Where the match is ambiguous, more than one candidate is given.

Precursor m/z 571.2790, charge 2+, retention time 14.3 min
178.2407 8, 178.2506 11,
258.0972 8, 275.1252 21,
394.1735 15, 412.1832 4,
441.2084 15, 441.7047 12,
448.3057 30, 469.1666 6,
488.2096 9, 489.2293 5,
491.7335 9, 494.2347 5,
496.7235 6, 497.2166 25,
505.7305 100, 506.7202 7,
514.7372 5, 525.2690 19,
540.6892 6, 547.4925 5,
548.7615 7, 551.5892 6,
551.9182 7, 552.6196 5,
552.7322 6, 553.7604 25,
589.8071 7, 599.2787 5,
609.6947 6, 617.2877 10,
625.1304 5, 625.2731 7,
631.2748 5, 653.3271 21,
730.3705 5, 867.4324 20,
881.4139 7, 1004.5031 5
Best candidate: HHHLQNNEL (almost certain)
Modifications: none; Theoretical neutral mass: 1140.5425 Da; Error: +0.9 ppm; Explained intensity: 58%; Backbone bonds with an ion: 6 of 8; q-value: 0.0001; From protein: Interferon-related developmental regulator 2 (IFRD2, Q12894); Residues the ladder does not order: none
Matched peaks: b8²⁺ (505.73), b8-NH3²⁺ (497.22), b5 (653.33), b2 (275.13), y7 (867.43), b4 (525.27), b7²⁺ (441.21), b3-H2O (394.17), y5 (617.29), b7 (881.41), b8-H2O²⁺ (496.72), y4 (489.23), y8-NH3²⁺ (494.23), y6 (730.37), y5-H2O (599.28), b3 (412.18)

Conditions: The specimen is from Homo sapiens. Recorded for this sample: material: CD34-enriched hematopoietic progenitor cells from mobilized blood; clinical group: benign (no hematological malignancy); extract: HLA class I peptides (W6/32 immunoaffinity); method: nano-LC-MS/MS, Orbitrap Fusion Lumos, CID, positive. Digestion: none; peptides measured without protease treatment. The data were collected using CID fragmentation.